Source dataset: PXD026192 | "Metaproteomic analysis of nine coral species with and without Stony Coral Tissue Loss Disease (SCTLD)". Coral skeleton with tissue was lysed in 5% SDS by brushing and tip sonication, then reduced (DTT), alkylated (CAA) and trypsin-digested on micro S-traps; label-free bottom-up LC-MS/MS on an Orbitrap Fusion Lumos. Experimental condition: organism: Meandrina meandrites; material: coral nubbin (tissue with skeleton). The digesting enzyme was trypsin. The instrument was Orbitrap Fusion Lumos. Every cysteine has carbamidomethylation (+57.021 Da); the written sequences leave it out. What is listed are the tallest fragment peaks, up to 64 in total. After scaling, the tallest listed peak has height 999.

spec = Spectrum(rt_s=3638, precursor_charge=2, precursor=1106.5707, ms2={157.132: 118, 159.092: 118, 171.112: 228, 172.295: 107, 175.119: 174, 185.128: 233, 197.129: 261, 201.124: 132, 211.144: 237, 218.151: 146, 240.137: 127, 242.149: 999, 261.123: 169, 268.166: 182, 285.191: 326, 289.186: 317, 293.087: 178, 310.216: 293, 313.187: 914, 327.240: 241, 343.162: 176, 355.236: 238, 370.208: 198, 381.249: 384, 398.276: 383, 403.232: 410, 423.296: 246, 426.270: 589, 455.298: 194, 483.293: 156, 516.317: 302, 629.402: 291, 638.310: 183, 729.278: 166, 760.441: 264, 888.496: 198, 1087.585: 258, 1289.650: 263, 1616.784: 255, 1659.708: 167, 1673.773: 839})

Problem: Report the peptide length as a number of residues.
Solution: 22 residues in total.

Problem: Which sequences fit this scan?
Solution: LGALALGPDDSDAQQMLLNAAK (99%)

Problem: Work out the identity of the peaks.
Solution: 242.15 (b3+); 313.19 (internal-GALA); 1673.77 (y16+); 426.27 (b5+); 403.23 (y4+); 398.28 (a5+); 289.19 (y3+); 516.32 (y5+); 629.40 (y6+); 760.44 (y7+); 1289.65 (y12+); 1087.59 (y10+); 1616.78 (y15+); 327.24 (a4+); 355.24 (b4+); 185.13 (internal-AL); 171.11 (b2+); 370.21 (internal-LNAA); 888.50 (y8+); 268.17 (internal-LGP); 218.15 (y2+); 201.12 (y2-NH3+); 157.13 (internal-AL-CO)

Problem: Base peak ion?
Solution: The ion observed at m/z 242.149 is b3+. It represents the first 3 residues (LGA), charge 1+.

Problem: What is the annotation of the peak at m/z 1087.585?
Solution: At m/z 1087.585 the ion is y10+, which denotes the last 10 residues (AQQMLLNAAK), charge 1+.